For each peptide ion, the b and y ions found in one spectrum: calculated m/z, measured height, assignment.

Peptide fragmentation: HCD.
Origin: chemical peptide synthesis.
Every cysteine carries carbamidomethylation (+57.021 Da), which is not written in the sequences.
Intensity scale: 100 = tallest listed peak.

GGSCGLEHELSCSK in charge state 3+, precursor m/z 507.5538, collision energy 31
115.050(11) (b2), 147.113(5) (y1), 202.082(7) (b3), 234.145(7) (y2), 394.175(6) (y3), 430.700(20) (y7²⁺), 481.208(18) (y4), 495.221(12) (y8²⁺)
551.763(11) (y9²⁺), 580.274(100) (y10²⁺), 594.292(19) (y5), 660.290(50) (y11²⁺), 703.806(28) (y12²⁺), 723.334(22) (y6), 732.316(2) (y13²⁺), 860.393(13) (y7)
989.436(6) (y8), 1159.541(2) (y10)

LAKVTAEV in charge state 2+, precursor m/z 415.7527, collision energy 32
118.086(100) (y1), 185.128(19) (b2), 247.129(6) (y2), 292.692(3) (b6²⁺), 313.223(11) (b3), 318.166(2) (y3), 357.213(9) (b7²⁺), 412.292(21) (b4)
419.214(4) (y4), 513.340(12) (b5), 518.282(2) (y5), 584.377(35) (b6), 646.377(19) (y6), 713.419(17) (b7), 717.414(17) (y7)

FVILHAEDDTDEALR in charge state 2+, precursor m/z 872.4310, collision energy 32
175.119(12) (y1), 247.144(55) (b2), 359.240(6) (y3), 360.228(35) (b3), 473.312(5) (b4), 488.283(18) (y4), 603.310(4) (y5), 610.371(9) (b5)
636.279(75) (y11²⁺), 681.408(6) (b6), 692.821(21) (y12²⁺), 693.315(4) (b12²⁺), 704.357(19) (y6), 749.363(16) (y13²⁺), 798.897(4) (y14²⁺), 819.384(12) (y7)
934.411(21) (y8), 1063.454(34) (y9), 1134.491(100) (y10), 1256.579(4) (b11), 1271.550(67) (y11), 1384.634(27) (y12), 1497.718(11) (y13)

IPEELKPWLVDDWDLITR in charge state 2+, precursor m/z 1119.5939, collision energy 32
175.119(3) (y1), 211.144(6) (b2), 276.167(2) (y2), 340.187(7) (b3), 389.251(2) (y3), 469.229(74) (b4), 502.335(20) (y4), 582.313(27) (b5)
617.362(2) (y5), 710.408(29) (b6), 764.893(3) (y12²⁺), 803.441(20) (y6), 807.461(2) (b7), 828.941(7) (y13²⁺), 885.483(1) (y14²⁺), 918.468(13) (y7)
950.004(2) (y15²⁺), 993.540(3) (b8), 1033.495(8) (y8), 1063.052(8) (y17²⁺), 1106.625(3) (b9), 1132.563(10) (y9), 1205.693(2) (b10), 1245.647(8) (y10)
1320.720(1) (b11), 1431.727(6) (y11), 1435.747(1) (b12), 1528.779(100) (y12), 1656.874(7) (y13), 1769.958(2) (y14)

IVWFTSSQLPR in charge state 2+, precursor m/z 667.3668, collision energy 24
175.119(4) (y1), 213.160(42) (b2), 272.172(42) (y2), 385.256(14) (y3), 399.239(35) (b3), 468.251(2) (y8²⁺), 513.314(8) (y4), 546.307(13) (b4)
561.291(83) (y9²⁺), 600.346(19) (y5), 610.825(6) (y10²⁺), 647.355(8) (b5), 687.378(45) (y6), 734.387(2) (b6), 788.426(100) (y7), 935.495(72) (y8)
949.478(5) (b8), 1062.562(8) (b9), 1121.574(76) (y9), 1220.642(4) (y10)

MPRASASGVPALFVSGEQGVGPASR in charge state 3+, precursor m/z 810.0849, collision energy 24
175.119(5) (y1), 262.151(13) (y2), 386.209(2) (y8²⁺), 430.241(33) (y4), 477.745(6) (b10²⁺), 479.241(2) (y10²⁺), 487.262(99) (y5), 513.263(24) (b11²⁺)
522.757(8) (y11²⁺), 569.805(46) (b12²⁺), 572.291(7) (y12²⁺), 586.331(14) (y6), 614.308(2) (b6), 643.352(100) (y7), 645.826(5) (y13²⁺), 692.874(28) (b14²⁺)
701.340(2) (b7), 702.367(2) (y14²⁺), 736.390(15) (b15²⁺), 758.361(6) (b8), 764.901(3) (b16²⁺), 771.411(26) (y8), 786.412(22) (y16²⁺), 829.422(15) (b17²⁺)
857.430(71) (b9), 893.451(9) (b18²⁺), 900.453(14) (y9), 907.973(2) (y19²⁺), 921.962(17) (b19²⁺), 943.492(1) (y20²⁺), 957.475(61) (y10), 971.496(22) (b20²⁺)
1000.007(8) (b21²⁺), 1025.520(16) (b11), 1044.507(78) (y11), 1084.052(3) (b23²⁺), 1127.568(2) (b24²⁺), 1138.604(21) (b12), 1143.575(24) (y12), 1285.672(12) (b13)
1290.644(15) (y13), 1384.741(7) (b14), 1403.728(2) (y14), 1471.773(2) (b15), 1528.794(1) (b16), 1571.818(3) (y16), 1657.837(2) (b17)

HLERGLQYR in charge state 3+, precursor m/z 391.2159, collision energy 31
175.119(7) (y1), 251.150(7) (b2), 268.651(2) (b4²⁺), 338.182(5) (y2), 353.703(1) (b6²⁺), 396.727(9) (y6²⁺), 417.733(5) (b7²⁺), 461.249(29) (y7²⁺)
466.241(8) (y3), 517.791(100) (y8²⁺), 579.325(2) (y4), 636.346(8) (y5), 834.458(1) (b7)

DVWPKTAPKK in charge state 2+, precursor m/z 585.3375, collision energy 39
147.113(88) (y1), 215.103(13) (b2), 275.208(11) (y2), 336.724(3) (y6²⁺), 372.261(62) (y3), 385.250(12) (y7²⁺), 443.298(13) (y4), 478.290(6) (y8²⁺)
544.345(23) (y5), 672.440(19) (y6), 727.377(4) (b6), 769.493(100) (y7), 798.414(4) (b7), 955.572(13) (y8)